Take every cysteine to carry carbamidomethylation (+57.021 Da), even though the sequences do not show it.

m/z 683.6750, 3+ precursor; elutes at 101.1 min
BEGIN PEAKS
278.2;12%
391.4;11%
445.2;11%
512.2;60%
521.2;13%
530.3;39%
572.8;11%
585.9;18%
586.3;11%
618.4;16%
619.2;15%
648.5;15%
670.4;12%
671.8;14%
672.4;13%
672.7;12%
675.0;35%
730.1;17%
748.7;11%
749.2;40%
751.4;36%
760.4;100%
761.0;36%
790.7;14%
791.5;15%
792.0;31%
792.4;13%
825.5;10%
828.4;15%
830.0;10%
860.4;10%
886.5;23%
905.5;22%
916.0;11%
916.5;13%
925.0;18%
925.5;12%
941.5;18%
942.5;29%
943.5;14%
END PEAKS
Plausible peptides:
#1 SIESLPGPEAYDTANIIMK | 90%
Mods: none | Chemical formula: C90H145N21O31S | Calculated mass: 2048.0136 Da | Precursor neutral mass: 2048.003 Da | Residues whose order the peaks leave open: S1-I2, S4-L5, P6-Y11, T13-A14, N15-I16, M18-K19
Fragment annotation:
278.2  y2
391.4  y3
512.2  b5-18
530.3  b5
572.8  b11(2+)
618.4  y5
760.4  y14(2+)
790.7  y7
830.0  b16(2+)
860.4  y16(2+)
886.5  b17(2+)
905.5  y8
925.0  y17(2+)

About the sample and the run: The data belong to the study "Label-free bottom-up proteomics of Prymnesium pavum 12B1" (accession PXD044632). Taxon: Prymnesium parvum. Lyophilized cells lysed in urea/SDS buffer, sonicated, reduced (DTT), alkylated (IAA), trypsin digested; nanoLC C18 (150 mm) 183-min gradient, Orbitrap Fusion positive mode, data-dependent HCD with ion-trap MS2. The protein sample was treated with trypsin for digestion. MS instrument: Orbitrap Fusion | fragmentation: CID. Low-resolution MS/MS; allow 0.5 m/z on fragment masses.